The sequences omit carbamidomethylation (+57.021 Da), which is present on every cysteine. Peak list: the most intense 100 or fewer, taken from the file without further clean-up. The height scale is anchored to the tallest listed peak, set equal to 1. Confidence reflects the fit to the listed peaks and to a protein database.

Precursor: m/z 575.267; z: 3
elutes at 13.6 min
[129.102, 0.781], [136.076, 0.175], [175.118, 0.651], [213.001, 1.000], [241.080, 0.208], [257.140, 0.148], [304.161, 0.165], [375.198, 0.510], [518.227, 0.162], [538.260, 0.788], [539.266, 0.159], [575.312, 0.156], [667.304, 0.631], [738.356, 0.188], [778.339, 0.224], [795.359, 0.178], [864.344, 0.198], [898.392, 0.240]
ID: EKREQEEQEYAER
How sure: 99%
PTMs: none; Chemical formula: C70H110N22O29; Explained intensity: 53%; Protein: Eukaryotic translation initiation factor 3 subunit A (DPMN_164992, A0A9D4EW33); Protein positions: 838-850; Protein's organism: Dreissena polymorpha; Precursor neutral mass: 1722.779 Da; Residues the ladder does not order: E1-E7
Fragment assignments: 538.260 (y(4)), 175.118 (y(1)), 667.304 (y(5)), 375.198 (y(3)), 778.339 (y(6)-17), 795.359 (y(6)), 136.076 (Y immonium), 304.161 (y(2)), 539.266 (y(4) iso1)

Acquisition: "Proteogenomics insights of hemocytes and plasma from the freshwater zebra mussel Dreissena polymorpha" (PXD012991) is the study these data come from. Taxonomy: Dreissena polymorpha. Proteolysis: trypsin. What were the spectra measured on? Q Exactive.